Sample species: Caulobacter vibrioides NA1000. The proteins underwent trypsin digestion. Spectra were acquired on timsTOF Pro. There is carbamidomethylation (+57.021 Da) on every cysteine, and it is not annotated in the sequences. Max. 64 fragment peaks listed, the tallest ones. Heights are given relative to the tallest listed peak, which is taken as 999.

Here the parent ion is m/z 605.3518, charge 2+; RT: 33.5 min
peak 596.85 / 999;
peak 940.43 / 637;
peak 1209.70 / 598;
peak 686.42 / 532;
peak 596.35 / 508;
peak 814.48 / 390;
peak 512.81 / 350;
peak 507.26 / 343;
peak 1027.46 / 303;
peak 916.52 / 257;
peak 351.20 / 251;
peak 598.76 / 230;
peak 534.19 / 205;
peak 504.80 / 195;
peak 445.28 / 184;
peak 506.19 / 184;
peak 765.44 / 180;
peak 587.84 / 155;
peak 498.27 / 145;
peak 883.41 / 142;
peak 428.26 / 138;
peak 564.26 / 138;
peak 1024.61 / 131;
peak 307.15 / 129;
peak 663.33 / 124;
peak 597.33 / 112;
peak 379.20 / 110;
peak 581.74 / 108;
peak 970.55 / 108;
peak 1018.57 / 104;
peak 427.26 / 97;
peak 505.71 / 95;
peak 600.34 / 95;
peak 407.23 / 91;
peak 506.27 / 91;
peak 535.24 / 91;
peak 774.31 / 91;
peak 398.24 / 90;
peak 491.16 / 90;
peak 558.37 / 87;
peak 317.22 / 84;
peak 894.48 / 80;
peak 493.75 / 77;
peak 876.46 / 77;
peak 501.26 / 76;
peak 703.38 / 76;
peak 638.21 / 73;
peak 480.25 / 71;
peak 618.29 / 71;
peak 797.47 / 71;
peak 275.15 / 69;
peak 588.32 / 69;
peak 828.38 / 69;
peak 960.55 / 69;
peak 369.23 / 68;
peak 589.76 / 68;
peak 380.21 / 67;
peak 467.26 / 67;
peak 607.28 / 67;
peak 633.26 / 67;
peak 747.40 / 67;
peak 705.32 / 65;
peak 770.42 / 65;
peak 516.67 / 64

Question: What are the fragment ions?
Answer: 317.22 [y_3] | 445.28 [y_4] | 558.37 [y_5] | 686.42 [y_6] | 814.48 [y_7] | 1024.61 [y_9] | 512.81 [y_9(2+)] | 765.44 [b_7] | 427.26 [y_4-H2O] | 428.26 [y_4-NH3] | 379.20 [b_4-NH3] | 506.27 [b_5-H2O] | 507.26 [b_5-NH3] | 876.46 [b_8-NH3] | 596.35 [p-H2O(2+)] | 596.85 [p-NH3(2+)] | 1209.70 [p] | 467.26 [int PLQQ]

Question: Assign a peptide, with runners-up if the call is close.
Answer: QGPLQQLQIGK (prob. 99%)